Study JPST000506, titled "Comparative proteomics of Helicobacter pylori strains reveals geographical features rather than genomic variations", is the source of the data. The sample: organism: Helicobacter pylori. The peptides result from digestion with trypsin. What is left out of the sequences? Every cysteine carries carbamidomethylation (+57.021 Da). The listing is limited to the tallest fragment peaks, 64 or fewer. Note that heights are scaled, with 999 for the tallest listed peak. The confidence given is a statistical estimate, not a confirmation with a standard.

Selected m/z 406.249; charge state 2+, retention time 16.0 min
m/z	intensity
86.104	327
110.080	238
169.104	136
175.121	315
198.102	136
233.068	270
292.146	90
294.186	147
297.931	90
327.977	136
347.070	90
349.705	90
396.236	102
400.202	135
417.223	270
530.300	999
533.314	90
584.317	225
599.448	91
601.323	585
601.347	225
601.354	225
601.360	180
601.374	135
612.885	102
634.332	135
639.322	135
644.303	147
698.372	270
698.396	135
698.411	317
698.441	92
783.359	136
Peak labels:
y4+: 530.300
y1+: 175.121
y3+: 417.223
y5-NH3+: 584.317
y5+: 601.347
y3-NH3+: 400.202
y6+: 698.396
y6++: 349.705
Best hit: IPAINQR
Estimated confidence: almost certain
Could also be: none
PTMs: none | Formula: C35H62N12O10 | Calculated mass: 810.4712 Da | Intensity explained: 35% | Cleavages seen: 5 of 6 | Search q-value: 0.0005 | Measured neutral mass: 810.483 Da